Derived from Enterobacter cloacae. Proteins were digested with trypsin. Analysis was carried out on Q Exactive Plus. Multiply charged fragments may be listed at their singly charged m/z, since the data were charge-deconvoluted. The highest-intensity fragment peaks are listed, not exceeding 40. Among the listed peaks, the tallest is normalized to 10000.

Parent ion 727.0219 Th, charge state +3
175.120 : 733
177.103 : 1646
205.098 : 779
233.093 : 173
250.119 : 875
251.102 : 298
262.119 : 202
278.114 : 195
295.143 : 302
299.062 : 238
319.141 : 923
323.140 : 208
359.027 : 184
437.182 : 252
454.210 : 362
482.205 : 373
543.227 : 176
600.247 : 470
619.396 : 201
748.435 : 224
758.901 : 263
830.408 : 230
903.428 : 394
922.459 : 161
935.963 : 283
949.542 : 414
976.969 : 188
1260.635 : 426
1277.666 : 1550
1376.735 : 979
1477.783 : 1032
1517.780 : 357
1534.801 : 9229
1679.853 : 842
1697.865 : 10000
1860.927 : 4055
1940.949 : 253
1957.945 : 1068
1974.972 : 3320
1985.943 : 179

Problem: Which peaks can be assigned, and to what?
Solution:
175.12 y1
177.10 a2
205.10 b2
250.12 internal-NY-CO
262.12 internal-FN
278.11 internal-NY
319.14 b3
454.21 a4
482.21 b4
619.40 y5
748.44 y6
758.90 y14-H2O^2
922.46 y16-NH3^2
1260.64 y11-NH3
1277.67 y11
1376.74 y12
1477.78 y13
1517.78 y14-NH3
1534.80 y14
1679.85 y15-H2O
1697.87 y15
1860.93 y16
1957.95 y17-NH3
1974.97 y17

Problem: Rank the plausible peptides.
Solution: GFNYYGTVGSNRDEFVVVR [99%]

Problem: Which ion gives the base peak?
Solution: Peak at m/z 1697.865, assigned y15: the last 15 residues (YGTVGSNRDEFVVVR), charge 1+.